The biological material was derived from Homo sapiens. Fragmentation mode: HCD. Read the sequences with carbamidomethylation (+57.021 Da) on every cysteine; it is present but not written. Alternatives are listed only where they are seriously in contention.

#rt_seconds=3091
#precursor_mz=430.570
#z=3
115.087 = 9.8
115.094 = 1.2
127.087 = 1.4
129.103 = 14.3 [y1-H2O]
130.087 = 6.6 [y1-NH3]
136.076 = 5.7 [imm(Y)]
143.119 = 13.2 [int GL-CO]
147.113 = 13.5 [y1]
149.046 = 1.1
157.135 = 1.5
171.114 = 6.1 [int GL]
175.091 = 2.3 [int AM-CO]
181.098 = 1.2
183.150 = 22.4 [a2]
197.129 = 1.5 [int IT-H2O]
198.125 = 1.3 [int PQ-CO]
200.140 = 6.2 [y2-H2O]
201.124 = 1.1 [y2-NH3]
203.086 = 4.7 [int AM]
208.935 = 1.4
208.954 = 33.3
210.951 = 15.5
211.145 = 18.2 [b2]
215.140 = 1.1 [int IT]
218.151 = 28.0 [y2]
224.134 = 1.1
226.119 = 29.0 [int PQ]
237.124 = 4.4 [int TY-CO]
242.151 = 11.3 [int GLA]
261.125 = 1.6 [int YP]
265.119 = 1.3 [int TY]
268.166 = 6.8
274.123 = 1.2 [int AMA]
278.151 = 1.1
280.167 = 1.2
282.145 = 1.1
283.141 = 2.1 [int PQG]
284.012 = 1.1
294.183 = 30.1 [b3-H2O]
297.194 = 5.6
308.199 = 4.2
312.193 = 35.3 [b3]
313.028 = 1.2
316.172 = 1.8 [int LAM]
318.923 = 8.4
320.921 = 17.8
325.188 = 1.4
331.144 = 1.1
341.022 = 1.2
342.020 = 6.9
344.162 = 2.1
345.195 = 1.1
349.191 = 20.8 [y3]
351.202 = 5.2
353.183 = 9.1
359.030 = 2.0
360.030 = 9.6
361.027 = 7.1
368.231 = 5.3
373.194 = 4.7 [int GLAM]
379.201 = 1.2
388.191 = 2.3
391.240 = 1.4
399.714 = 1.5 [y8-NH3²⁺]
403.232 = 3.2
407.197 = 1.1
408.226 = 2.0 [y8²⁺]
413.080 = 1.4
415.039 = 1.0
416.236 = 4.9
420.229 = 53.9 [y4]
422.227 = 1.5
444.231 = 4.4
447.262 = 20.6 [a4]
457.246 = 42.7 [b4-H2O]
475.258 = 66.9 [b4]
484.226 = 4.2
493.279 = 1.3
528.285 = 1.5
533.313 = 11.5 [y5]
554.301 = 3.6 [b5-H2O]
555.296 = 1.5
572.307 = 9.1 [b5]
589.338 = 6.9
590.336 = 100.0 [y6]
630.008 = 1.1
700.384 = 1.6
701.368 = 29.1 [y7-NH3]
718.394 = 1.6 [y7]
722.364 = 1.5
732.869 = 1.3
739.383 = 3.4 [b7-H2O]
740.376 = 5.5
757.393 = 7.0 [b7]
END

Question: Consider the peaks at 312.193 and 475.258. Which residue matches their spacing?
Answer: Difference 163.065, in line with tyrosine (Y) (residue mass 163.063).

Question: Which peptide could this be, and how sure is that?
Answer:
* PITYPQGLAMAK (confidence 99%)

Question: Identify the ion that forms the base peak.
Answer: The peak at m/z 590.336 is the ion y6, which here means the last 6 residues (GLAMAK), charge 1+.